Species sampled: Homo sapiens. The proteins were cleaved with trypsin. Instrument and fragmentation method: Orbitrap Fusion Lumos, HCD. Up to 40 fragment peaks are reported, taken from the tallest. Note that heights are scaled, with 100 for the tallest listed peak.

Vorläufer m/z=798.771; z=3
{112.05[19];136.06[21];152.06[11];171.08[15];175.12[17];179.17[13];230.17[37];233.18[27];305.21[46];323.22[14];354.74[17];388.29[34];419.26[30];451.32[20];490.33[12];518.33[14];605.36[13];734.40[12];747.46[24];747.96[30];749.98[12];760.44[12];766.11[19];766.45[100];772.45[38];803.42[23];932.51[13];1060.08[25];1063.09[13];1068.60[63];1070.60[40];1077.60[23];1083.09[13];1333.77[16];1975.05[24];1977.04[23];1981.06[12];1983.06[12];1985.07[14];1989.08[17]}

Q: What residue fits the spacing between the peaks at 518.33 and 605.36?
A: Gap: 87.03 | Match: serine (S) | Residue mass: 87.03

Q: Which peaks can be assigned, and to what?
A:
451.32 → y1
747.46 → y7^2
419.26 → b1
518.33 → b2
605.36 → b3
734.40 → b4
803.42 → b5-H3PO4
490.33 → a2
766.11 → parent-H3PO4^3
305.21 → intact tag
747.96 → y7^2+i

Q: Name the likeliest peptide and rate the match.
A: (tmtpro)-NVSES(ph)PNRK(tmtpro)NEK(tmtpro) (near certain, 99%)

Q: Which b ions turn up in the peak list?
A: b1, b2, b3 and b4.

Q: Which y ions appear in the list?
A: y1 and y7.